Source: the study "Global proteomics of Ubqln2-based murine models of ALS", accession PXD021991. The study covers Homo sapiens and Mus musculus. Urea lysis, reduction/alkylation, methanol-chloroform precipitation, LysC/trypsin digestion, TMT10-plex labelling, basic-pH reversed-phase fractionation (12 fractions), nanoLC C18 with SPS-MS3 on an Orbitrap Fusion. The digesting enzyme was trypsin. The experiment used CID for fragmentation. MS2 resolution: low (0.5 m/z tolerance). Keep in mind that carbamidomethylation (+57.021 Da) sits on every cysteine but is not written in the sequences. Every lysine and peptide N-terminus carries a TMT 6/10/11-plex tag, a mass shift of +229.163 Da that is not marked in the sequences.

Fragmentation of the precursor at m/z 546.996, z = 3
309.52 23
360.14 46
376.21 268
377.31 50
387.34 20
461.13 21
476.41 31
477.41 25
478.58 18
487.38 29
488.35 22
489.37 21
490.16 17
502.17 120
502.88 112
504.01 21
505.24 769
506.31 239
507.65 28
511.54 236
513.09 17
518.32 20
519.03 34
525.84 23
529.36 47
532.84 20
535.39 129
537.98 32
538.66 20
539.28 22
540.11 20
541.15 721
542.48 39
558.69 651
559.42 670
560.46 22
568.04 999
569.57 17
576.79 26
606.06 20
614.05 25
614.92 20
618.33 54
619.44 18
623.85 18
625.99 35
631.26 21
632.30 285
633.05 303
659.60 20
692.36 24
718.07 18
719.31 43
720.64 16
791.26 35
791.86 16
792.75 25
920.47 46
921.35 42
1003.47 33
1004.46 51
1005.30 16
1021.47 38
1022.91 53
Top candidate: LFTTVETLEK
Estimated confidence: 99%
Modifications: only the fixed ones; Formula: C70[13C]8H129N13[15N]2O22; Calculated mass: 1637.9646 Da; Matched intensity: 66%; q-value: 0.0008; Residues the ladder does not order: L1-T4, V5-E6
Peak labels:
309.52 23 ?
360.14 46 ?
376.21 268 y1
377.31 50 y1+i
387.34 20 ?
461.13 21 ?
476.41 31 ?
477.41 25 ?
478.58 18 ?
487.38 29 ?
488.35 22 ?
489.37 21 ?
490.16 17 ?
502.17 120 b7-H2O^2
502.88 112 ?
504.01 21 ?
505.24 769 y2
506.31 239 y2+i
507.65 28 ?
511.54 236 b7^2
513.09 17 ?
518.32 20 ?
519.03 34 ?
525.84 23 ?
529.36 47 ?
532.84 20 ?
535.39 129 ?
537.98 32 ?
538.66 20 ?
539.28 22 ?
540.11 20 ?
541.15 721 p-H2O^3
542.48 39 ?
558.69 651 b8-H2O^2
559.42 670 ?
560.46 22 ?
568.04 999 b8^2
569.57 17 ?
576.79 26 ?
606.06 20 ?
614.05 25 ?
614.92 20 ?
618.33 54 y3
619.44 18 y3+i
623.85 18 ?
625.99 35 ?
631.26 21 ?
632.30 285 b9^2
633.05 303 ?
659.60 20 ?
692.36 24 b4
718.07 18 ?
719.31 43 y4
720.64 16 ?
791.26 35 ?
791.86 16 ?
792.75 25 ?
920.47 46 b6
921.35 42 ?
1003.47 33 b7-H2O
1004.46 51 ?
1005.30 16 ?
1021.47 38 b7
1022.91 53 ?